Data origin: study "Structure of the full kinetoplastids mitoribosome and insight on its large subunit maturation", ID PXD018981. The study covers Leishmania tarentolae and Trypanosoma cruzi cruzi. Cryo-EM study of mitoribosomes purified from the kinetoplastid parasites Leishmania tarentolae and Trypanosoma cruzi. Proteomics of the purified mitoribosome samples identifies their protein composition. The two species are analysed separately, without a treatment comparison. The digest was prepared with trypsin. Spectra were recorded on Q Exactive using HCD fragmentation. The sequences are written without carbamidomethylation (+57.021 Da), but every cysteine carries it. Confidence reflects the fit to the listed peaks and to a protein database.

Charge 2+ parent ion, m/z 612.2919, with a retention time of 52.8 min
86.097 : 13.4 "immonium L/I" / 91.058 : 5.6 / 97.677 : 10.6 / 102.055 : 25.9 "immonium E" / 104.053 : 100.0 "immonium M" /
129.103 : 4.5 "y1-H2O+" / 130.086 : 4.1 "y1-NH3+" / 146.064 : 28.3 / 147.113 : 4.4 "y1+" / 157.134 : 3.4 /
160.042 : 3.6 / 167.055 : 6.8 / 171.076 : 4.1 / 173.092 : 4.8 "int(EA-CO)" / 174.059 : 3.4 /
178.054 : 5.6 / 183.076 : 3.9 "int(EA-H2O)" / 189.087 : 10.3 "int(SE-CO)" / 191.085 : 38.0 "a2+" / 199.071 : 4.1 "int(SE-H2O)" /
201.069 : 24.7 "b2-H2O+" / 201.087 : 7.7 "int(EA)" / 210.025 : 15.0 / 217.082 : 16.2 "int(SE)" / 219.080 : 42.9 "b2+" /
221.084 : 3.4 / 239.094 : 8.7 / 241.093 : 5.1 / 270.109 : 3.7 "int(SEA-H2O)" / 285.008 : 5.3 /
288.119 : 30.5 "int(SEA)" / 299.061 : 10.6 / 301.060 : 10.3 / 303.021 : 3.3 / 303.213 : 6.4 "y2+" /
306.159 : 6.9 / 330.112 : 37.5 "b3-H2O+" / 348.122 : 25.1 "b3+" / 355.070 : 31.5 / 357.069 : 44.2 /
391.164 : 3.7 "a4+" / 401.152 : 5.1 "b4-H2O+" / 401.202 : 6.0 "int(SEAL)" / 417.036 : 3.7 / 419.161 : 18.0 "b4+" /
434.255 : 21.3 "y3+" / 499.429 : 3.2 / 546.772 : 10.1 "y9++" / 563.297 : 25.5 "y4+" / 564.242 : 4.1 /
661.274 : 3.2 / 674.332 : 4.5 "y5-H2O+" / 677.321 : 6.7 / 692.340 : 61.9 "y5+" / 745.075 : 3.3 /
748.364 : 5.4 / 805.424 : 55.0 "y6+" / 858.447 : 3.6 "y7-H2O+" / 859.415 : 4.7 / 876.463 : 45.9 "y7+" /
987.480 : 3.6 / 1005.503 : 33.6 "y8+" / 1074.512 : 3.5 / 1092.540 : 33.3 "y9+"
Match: MSEALEEMRK (0.99)
PTMs: none | Chemical formula: C49H86N14O18S2 | Bond coverage: 9 of 9 | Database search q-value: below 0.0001 | From protein: Uncharacterized protein (LtaPh_3315600, A0A640KQV2) | Position in protein: 97-106 | Taxon: Leishmania tarentolae | Neutral mass: 1222.569 Da